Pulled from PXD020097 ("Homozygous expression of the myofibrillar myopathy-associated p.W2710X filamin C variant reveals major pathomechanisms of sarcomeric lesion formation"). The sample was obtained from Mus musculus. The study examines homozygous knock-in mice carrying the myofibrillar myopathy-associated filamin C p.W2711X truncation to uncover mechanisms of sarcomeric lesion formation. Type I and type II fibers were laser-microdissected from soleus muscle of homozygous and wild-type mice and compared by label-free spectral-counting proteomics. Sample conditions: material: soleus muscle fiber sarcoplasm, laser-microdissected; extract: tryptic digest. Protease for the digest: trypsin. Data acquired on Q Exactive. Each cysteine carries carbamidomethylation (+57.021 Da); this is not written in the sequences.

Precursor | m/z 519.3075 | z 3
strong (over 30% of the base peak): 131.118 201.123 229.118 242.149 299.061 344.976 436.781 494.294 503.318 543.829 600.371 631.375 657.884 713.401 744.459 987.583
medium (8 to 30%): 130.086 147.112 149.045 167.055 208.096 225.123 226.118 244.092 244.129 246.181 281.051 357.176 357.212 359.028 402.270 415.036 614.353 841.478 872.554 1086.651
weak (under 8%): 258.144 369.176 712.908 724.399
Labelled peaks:
- 147.112: y1
- 246.181: y2
- 402.270: y3
- 503.318: y4
- 631.375: y5
- 744.459: y6
- 872.554: y7
- 436.781: y7 2+
- 987.583: y8
- 494.294: y8 2+
- 1086.651: y9
- 543.829: y9 2+
- 600.371: y10 2+
- 657.884: y11 2+
- 242.149: b2
- 357.176: b3
- 130.086: y1-NH3
- 614.353: y5-NH3
- 712.908: y12-H2O 2+
- 713.401: y12-NH3 2+
- 225.123: b2-NH3
- 201.123: DL-CO internal
- 229.118: DL internal
- 244.092: QD internal
- 244.129: DK internal
- 258.144: TK[Formyl] internal
- 357.212: DKL internal
Suggested sequence: LQDLVDKLQTK[Formyl]VK (0.90)
Chemical formula: C69H122N18O22; Precursor mass error: +1.6 ppm; Explained intensity: 72%; Cleavages seen: 11 of 12; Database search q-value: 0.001; Protein's organism: Mus musculus; Measured neutral mass: 1554.901 Da; Residues whose order the peaks leave open: L1-Q2